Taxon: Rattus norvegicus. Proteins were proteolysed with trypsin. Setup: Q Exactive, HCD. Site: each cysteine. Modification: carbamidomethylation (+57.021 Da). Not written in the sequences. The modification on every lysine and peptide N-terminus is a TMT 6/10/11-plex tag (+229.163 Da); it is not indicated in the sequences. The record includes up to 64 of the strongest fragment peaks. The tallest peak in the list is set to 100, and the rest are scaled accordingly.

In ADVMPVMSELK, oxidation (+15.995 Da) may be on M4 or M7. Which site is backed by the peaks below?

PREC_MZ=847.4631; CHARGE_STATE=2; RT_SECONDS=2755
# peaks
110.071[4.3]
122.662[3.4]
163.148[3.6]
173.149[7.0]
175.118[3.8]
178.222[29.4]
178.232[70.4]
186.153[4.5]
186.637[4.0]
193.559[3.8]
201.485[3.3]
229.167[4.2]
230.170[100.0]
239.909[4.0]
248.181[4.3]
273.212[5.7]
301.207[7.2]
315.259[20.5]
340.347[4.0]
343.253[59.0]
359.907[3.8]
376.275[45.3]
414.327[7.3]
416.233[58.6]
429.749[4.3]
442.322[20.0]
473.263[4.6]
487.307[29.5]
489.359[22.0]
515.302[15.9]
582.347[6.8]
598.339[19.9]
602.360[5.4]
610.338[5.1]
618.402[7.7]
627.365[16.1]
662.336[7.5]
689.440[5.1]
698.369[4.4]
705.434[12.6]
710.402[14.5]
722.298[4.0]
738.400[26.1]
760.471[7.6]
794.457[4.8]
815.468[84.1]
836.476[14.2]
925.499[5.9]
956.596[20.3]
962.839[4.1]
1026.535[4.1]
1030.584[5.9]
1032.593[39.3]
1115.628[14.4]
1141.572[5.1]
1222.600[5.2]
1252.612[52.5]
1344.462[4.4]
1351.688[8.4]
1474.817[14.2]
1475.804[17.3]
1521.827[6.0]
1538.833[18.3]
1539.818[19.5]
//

For b4 at 662.336, y5 at 836.476 and y7 at 1032.593, M4 gives a match and placement on M7 gives none. Position of the modification: M4. Written out: ADVM[Oxidation]PVMSELK.

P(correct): 0.99
Assignments: 230.170 is whole tag; 815.468 is prec-CH4SO 2+; 416.233 is b2; 376.275 is y1; 1032.593 is y7; 487.307 is a3; 489.359 is y2; 598.339 is b4-CH4SO; 515.302 is b3; 1115.628 is y8-CH4SO; 836.476 is y5; 705.434 is y4; 618.402 is y3; 662.336 is b4; 301.207 is b1; 925.499 is b7-CH4SO; 273.212 is a1; 1141.572 is b9-CH4SO; 794.457 is b6-CH4SO